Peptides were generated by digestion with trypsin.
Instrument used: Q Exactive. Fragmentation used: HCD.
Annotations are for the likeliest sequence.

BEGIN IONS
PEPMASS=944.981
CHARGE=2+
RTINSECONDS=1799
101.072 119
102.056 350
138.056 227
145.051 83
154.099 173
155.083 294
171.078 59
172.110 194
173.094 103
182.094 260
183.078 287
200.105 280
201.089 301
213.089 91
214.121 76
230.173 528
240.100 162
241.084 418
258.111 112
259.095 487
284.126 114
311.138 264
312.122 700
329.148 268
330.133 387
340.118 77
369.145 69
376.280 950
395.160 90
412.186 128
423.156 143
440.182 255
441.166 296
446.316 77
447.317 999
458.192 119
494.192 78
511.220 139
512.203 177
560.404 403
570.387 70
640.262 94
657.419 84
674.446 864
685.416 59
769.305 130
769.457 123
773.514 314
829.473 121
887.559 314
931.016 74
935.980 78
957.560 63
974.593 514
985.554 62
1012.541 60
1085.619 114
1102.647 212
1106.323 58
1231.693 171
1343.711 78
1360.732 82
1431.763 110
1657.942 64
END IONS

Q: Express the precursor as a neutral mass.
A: 1887.947 Da, the result of (m/z minus 1.00728) times 2.

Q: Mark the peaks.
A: {"y_1 +K(tmt)": 376.280, "y_2 +A": 447.317, "y_3 +L": 560.404, "y_4 +N": 674.446, "y_5 +V": 773.514, "y_6 +N": 887.559, "y_7 +S": 974.593, "y_8 +Q": 1102.647, "y_9 +E": 1231.693, "y_10 +E": 1360.732, "y_11 +A": 1431.763, "b_2 +QA": 200.105, "b_3 +E": 329.148, "b_4 +E": 458.192, "y_4-NH3": 657.419, "y_7-NH3": 957.560, "y_8-NH3": 1085.619, "y_10-NH3": 1343.711, "b_2-H2O": 182.094, "b_2-NH3": 183.078, "b_3-H2O": 311.138, "b_3-NH3": 312.122, "b_4-H2O": 440.182, "b_4-NH3": 441.166, "b_5-H2O": 511.220, "b_5-NH3": 512.203, "b_6-H2O": 640.262, "b_7-H2O": 769.305, "a_1": 101.072, "a_2": 172.110, "precursor-H2O 2+": 935.980, "internal AE-CO": 173.094, "internal AE": 201.089, "internal NV": 214.121, "internal EQ-H2O": 240.100, "internal EE-H2O": 241.084, "internal EQ": 258.111, "internal EE": 259.095, "internal AEE": 330.133, "immonium E": 102.056, "tag ion": 230.173}

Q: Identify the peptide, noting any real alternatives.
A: QAEEAEEQSNVNLAK(tmt) (firm)

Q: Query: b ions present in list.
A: b2, b3 and b4.

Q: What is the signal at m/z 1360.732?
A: The peak at m/z 1360.732 is the ion y_10, which here means the last 10 residues (EEQSNVNLAK), charge 1+.

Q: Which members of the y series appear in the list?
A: y1, y2, y3, y4, y5, y6, y7, y8, y9, y10 and y11.

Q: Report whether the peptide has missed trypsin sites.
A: None were missed.